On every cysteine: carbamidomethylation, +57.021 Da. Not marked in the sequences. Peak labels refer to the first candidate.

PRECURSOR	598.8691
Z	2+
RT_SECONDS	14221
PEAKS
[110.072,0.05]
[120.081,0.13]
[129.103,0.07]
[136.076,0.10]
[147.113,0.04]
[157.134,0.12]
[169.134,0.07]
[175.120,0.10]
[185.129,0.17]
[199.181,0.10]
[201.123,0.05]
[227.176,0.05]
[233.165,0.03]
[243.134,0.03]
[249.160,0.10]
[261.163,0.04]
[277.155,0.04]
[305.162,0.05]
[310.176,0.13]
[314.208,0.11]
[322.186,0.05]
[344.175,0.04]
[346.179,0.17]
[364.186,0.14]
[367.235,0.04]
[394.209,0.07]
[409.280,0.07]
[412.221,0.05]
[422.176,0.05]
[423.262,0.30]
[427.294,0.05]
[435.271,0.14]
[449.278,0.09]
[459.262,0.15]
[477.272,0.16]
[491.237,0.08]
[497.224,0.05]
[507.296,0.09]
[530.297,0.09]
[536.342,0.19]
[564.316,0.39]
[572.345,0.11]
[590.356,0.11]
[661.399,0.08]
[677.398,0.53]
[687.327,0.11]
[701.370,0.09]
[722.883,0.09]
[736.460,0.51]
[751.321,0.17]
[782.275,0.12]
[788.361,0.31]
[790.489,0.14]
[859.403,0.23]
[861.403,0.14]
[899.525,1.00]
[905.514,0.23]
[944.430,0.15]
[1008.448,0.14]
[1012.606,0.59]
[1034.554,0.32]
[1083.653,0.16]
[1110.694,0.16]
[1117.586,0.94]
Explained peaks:
ion	m/z
y1-H2O	129.103
Imm-Y	136.076
y1	147.113
a2	157.134
b2	185.129
y2	310.176
int(SLI)	314.208
int(LYS-H2O)	346.179
int(LYS)	364.186
y3	423.262
int(SLIL)	427.294
int(LYSL)	477.272
b5-H2O	530.297
y4	536.342
parent-NH3++	590.356
b6	661.399
y6	736.460
y7	899.525
y8	1012.606
y9	1083.653
Putative peptide: IALYSLILYK
Chance of being right: 99%
Formula: C60H97N11O14
Monoisotopic mass: 1195.7216 Da
Precursor mass error: +1.7 ppm
Bond coverage: 8 of 9
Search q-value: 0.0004
Measured neutral mass: 1195.724 Da

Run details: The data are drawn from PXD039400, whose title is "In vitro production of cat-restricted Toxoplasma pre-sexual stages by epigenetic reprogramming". The study's record names Homo sapiens and Toxoplasma gondii RH. The study tests whether the transcription factors AP2XII-1 and AP2XI-2 repress merozoite genes in Toxoplasma tachyzoites. Human fibroblasts were infected with an RH strain in which both factors carry auxin-inducible degrons. The cells were treated with indole-3-acetic acid for 24, 32 or 48 h or mock-treated, and whole-proteome changes were measured in three biological replicates per condition. Conditions of this sample: strain: RH AP2XII-1 mAID / AP2XI-2 mAID; material: infected human foreskin fibroblast cells; genotype: AP2XII-1 and AP2XI-2 conditional double knockdown (auxin-inducible degron); treatment: indole-3-acetic acid (AP2 depletion); time: 48 h; medium: DMEM with 10% fetal bovine serum. Proteolysis was carried out with trypsin. Acquired on Q Exactive HF.